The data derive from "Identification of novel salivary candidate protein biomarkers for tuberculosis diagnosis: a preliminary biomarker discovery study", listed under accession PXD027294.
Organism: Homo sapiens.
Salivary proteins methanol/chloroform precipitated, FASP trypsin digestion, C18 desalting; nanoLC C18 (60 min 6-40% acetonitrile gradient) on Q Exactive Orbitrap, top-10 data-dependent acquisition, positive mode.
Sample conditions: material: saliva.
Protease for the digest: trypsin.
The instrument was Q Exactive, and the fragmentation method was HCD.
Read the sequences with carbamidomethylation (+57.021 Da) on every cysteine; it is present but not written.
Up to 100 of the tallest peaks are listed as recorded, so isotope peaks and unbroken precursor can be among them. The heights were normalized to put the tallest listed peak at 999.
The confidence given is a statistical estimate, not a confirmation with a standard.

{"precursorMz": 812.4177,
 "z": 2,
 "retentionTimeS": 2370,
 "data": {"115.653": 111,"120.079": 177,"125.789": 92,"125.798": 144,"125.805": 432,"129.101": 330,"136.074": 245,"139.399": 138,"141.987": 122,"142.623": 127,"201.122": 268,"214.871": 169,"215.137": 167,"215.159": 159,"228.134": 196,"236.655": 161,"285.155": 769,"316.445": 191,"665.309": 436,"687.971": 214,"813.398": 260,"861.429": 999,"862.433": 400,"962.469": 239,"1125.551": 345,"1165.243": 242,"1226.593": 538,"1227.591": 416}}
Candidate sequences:
- INGITYTPVSSTNEK 99%
Modified residues: none
Formula: C70H114N18O26
Monoisotopic mass: 1622.8152 Da
Explained intensity: 59%
Protein match: Alpha-2-macroglobulin (A2M, P01023)
Position in protein: 650-664
Organism: Homo sapiens
Observed mass: 1622.821 Da
Termini: one end was not made by the enzyme
Order not fixed by the main ion series: I1-N2, T5-Y6, P8-V9, S10-K15
Fragment ions: y6 at 665.309; y8 at 861.429; y9 at 962.469; y11 at 1226.593; b2 at 228.134; b3 at 285.155; y1-H2O at 129.101; int(IT) at 215.137; Y immonium at 136.074; y8 M+1 at 862.433; y11 M+1 at 1227.591